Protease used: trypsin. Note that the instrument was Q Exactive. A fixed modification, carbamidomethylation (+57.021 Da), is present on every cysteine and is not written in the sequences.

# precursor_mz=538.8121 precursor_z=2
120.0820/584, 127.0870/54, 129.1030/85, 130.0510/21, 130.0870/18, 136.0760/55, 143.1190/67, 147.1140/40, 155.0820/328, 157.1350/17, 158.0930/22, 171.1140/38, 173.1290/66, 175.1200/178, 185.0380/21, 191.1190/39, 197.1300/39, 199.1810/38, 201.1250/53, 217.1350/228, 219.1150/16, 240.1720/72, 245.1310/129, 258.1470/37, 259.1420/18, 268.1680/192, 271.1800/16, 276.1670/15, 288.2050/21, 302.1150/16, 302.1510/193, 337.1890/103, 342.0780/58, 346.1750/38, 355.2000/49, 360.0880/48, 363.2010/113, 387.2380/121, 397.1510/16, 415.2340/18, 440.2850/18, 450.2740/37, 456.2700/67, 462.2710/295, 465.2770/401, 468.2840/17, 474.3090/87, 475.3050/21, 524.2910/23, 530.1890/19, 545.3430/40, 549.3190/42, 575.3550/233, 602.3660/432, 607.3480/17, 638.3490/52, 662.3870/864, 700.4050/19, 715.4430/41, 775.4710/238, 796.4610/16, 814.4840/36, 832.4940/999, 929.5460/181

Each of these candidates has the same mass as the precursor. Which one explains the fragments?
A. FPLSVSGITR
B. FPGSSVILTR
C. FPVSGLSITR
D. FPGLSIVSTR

D
b and y ions matched to peaks: 6 for A, 8 for B, 6 for C and 13 for D.

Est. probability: 99%
Explained peaks: 832.4940: y8; 662.3870: y6; 120.0820: F immonium; 465.2770: y9^2; 155.0820: int PG; 462.2710: y4; 775.4710: y7; 575.3550: y5; 217.1350: a2; 302.1510: b3; 268.1680: int PGL; 929.5460: y9; 175.1200: y1; 245.1310: b2; 387.2380: a4; 363.2010: y3; 143.1190: int GL-28; 456.2700: y9-18^2; 173.1290: int LS-28; 127.0870: int PG-28; 201.1250: int LS; 355.2000: int PGLS; 171.1140: int GL; 346.1750: y3-17; 258.1470: int GLS; 814.4840: y8-18; 158.0930: y1-17; 415.2340: b4; 259.1420: y2-17; 468.2840: int PGLSI; 276.1670: y2